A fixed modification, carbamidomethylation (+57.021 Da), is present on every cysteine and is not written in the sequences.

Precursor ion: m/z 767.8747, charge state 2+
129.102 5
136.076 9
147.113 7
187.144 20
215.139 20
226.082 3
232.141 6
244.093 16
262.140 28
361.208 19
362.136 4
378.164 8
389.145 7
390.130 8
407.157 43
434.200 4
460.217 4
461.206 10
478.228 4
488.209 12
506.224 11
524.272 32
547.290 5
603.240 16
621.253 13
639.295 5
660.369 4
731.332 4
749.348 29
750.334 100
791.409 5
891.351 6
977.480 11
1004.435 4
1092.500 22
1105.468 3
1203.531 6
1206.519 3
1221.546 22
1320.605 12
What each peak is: 1221.546 [y11], 1092.500 [y10], 187.144 [a2], 215.139 [b2], 1320.605 [y12], 977.480 [y9], 1203.531 [y11-H2O], 232.141 [y2], 547.290 [y5], 791.409 [y7], 660.369 [y6], 434.200 [y4]
Possible identities: {"TLVEN(deam)GEMILSDGR": "firm"}
Precursor error: +0.2 ppm; Explained intensity: 25%; Bonds covered: 9 of 13; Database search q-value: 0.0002; Observed mass: 1533.735 Da

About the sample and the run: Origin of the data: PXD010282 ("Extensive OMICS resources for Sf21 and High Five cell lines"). The study covers Spodoptera frugiperda and Trichoplusia ni. Conditions of this sample: strain: High Five; material: cells; extract: tryptic peptides, high pH reversed-phase prefractionated; method: MaxQuant Andromeda peak list, HCD FTMS. Proteins were proteolysed with trypsin. Fragments with a clear isotope pattern were recalculated as singly charged ions.